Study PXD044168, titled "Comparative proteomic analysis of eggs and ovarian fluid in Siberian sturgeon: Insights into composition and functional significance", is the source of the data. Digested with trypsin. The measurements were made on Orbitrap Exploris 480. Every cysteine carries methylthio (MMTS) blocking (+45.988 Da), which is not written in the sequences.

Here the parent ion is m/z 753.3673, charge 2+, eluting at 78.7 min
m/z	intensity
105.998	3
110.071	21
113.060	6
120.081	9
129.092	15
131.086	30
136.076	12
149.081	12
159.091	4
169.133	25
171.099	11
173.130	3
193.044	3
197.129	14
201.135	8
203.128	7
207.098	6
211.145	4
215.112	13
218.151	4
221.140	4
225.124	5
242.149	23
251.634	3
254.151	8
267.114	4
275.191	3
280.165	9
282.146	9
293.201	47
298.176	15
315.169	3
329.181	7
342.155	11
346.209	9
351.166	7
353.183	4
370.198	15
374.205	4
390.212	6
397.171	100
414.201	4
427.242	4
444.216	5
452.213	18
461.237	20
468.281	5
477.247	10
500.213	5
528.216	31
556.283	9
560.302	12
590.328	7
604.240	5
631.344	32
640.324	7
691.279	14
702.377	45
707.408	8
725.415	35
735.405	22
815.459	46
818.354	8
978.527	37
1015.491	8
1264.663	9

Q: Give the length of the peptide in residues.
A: Residues: 14.

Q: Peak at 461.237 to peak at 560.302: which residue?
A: The residue mass of valine (V) is 99.068, which matches the gap of 99.065.

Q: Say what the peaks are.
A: 218.151 is y2 +AK, 346.209 is y3 +Q, 461.237 is y4 +D, 560.302 is y5 +V, 631.344 is y6 +A, 702.377 is y7 +A, 815.459 is y8 +L, 978.527 is y9 +Y, 282.146 is b3 +(-17.03)-QAV, 397.171 is b4 +D, 528.216 is b5 +M, 691.279 is b6 +Y, 329.181 is y3-NH3, 444.216 is y4-NH3, 254.151 is a3, 242.149 is int(AAV), 414.201 is int(AVDQ), 136.076 is Imm-Y

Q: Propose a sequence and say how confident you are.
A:
1. (-17.03)-QAVDMYLAAVDQAK, probability 99%